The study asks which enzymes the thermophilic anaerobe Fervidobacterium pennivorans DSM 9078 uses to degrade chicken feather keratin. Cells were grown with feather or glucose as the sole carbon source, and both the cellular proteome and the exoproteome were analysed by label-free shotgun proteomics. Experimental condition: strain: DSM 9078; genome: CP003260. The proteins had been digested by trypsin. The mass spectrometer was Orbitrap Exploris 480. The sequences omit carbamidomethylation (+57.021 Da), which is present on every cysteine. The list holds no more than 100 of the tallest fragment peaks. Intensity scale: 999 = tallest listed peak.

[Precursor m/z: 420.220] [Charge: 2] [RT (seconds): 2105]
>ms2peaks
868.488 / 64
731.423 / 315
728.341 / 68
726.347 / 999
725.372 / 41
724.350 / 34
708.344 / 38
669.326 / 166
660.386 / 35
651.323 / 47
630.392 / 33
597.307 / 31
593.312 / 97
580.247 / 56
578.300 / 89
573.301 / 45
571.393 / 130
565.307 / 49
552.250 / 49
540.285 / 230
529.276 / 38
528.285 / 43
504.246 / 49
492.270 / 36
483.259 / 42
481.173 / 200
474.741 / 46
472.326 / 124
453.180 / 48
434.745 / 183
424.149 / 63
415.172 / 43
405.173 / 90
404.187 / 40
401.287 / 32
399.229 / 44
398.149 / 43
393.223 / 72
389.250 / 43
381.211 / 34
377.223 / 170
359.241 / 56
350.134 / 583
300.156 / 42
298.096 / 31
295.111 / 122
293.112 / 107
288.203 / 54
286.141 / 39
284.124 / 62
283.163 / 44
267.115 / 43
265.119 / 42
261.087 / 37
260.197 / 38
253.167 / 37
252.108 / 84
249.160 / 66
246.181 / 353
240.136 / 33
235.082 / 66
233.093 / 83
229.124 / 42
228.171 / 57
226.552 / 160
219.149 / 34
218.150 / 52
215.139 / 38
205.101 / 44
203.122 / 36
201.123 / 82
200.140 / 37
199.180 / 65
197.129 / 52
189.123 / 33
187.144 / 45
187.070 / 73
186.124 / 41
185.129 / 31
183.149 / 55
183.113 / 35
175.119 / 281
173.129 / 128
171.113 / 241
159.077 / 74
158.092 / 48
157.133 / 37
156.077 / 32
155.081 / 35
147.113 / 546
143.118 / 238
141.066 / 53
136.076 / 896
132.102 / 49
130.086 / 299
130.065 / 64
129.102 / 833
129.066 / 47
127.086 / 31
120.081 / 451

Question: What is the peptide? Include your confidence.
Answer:
* LGEYMVK, 0.99

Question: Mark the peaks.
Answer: y1-H2O 129.102; y1-NH3 130.086; imm. Y 136.076; a2 143.118; y1 147.113; b2 171.113; y2-H2O 228.171; y2 246.181; b3 300.156; int. GEY 350.134; y3 377.223; int. GEYM 481.173; y4 540.285; y5-H2O 651.323; y5 669.326; y6-H2O 708.344; y6 726.347

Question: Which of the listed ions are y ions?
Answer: y1, y2, y3, y4, y5 and y6.

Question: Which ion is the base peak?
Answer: It is y6 at m/z 726.347: the last 6 residues (GEYMVK), charge 1+.

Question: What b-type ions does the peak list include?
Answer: b2 and b3.

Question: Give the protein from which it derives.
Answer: GTPase Era (era, H9UA40), residues 68 to 74.